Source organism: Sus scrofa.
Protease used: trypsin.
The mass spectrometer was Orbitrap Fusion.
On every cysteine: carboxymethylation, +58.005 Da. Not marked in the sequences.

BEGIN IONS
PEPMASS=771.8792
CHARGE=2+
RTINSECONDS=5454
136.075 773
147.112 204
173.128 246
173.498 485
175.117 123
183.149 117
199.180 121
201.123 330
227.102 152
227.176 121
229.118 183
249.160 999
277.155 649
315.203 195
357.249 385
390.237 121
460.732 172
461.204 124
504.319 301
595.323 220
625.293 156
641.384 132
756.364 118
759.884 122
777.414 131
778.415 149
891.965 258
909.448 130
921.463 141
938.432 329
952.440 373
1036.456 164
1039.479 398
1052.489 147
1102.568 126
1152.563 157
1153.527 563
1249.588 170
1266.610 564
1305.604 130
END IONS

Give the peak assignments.
- y1, 147.112
- y3, 357.249
- y4, 504.319
- y7, 777.414
- y8, 938.432
- y9, 1039.479
- y10, 1153.527
- y11, 1266.610
- b2, 277.155
- b3, 390.237
- y8-NH3^2, 461.204
- y11-NH3, 1249.588
- y11-NH3^2, 625.293
- a2, 249.160
- internal LL-CO, 199.180
- internal LL, 227.176
- Imm-Y, 136.075

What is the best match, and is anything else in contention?
YLLNTCGTDFPIK - secure

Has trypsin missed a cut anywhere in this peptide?
Missed cleavages: none.

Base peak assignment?
The ion a2 gives the peak at m/z 249.160; it corresponds to the first 2 residues (YL), charge 1+, minus CO.

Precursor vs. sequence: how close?
The computed m/z is 771.8791; the error is therefore +0.2 ppm.